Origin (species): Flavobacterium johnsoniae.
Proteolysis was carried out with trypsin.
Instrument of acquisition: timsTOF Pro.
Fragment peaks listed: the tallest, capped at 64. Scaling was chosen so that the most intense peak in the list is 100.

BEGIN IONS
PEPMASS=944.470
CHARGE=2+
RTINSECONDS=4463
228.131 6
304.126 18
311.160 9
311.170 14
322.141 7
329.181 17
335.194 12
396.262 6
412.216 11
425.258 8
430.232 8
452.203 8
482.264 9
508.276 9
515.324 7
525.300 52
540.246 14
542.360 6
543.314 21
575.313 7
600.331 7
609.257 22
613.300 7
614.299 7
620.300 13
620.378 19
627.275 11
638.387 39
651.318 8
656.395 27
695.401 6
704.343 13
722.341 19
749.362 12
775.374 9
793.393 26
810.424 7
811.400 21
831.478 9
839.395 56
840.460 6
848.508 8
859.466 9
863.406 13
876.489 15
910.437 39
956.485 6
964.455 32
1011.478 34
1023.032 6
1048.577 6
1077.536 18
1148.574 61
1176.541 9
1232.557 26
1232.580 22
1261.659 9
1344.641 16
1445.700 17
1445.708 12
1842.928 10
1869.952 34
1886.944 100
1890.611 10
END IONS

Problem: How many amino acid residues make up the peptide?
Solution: Its length is 17 residues.

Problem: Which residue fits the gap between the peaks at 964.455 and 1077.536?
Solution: Taking the difference yields 113.081, in agreement with leucine or isoleucine (L/I), residue mass 113.084.

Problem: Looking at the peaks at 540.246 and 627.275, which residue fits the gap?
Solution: Difference 87.029, in line with serine (S) (residue mass 87.032).

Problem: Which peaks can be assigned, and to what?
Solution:
- y(6), 749.362
- y(7) +N, 863.406
- y(8) +T, 964.455
- y(9) +L, 1077.536
- y(10) +A, 1148.574
- y(11) +I, 1261.659
- b(3) +SSF, 322.141
- b(5) +FA, 540.246
- b(6) +S, 627.275
- b(8) +IA, 811.400
- b(3)-H2O, 304.126
- b(8)-H2O, 793.393

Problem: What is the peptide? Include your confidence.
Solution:
1. SSFFASIALTNQEGM[+15.9949]LR | 0.99
Probably co-isolated: LNTLTLGYTAPEMFTSK (2+, m/z 943.98): b(3) 329.181, y(3) 335.194, y(4) 482.264, b(5) 543.314, y(5) 613.300, b(6) 656.395, y(7) 839.395, b(8) 876.489, y(8) 910.437, y(9) 1011.478, y(13) 1445.700